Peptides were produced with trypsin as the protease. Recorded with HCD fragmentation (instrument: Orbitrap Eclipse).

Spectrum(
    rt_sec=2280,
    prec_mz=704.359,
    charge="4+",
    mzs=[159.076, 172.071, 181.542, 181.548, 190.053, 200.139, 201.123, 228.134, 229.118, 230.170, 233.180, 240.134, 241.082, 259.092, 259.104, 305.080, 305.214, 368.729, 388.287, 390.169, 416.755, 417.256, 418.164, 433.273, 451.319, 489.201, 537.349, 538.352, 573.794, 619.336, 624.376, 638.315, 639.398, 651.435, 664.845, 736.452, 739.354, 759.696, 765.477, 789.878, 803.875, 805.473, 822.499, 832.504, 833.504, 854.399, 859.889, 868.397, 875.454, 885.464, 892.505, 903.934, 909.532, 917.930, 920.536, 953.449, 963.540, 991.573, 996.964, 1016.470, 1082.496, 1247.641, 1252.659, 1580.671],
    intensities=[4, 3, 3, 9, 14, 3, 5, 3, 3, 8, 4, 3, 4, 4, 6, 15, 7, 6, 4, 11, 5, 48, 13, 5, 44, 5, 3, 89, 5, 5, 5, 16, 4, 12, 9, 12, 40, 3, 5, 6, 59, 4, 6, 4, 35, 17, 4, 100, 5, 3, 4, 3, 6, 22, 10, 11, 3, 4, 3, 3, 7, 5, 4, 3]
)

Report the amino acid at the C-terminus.
K, lysine.

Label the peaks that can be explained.
internal AS	159.076
internal GN	172.071
internal NL-CO	200.139
internal LS	201.123
internal NL	228.134
internal EV	229.118
internal EE-H2O	241.082
internal EE	259.092
internal SGN	259.104
whole tag	305.214
b1	433.273
y1	451.319
y2	538.352
b7(2+)	573.794
b8(2+)	638.315
y3	651.435
b10(2+)	739.354
y4	765.477
b11(2+)	803.875
y5-NH3	805.473
y5	822.499
b12-NH3(2+)	859.889
b12(2+)	868.397
b5	875.454
y6-NH3	892.505
y6	909.532
b13(2+)	917.930
b14(2+)	953.449
y7-NH3	963.540
b15(2+)	996.964
b16-H2O(2+)	1016.470
b17(2+)	1082.496

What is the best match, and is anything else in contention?
(tmtpro)-QAQQDRDEMAEEVASGNLSK(tmtpro), probability 99%

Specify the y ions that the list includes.
y1, y2, y3, y4, y5 and y6.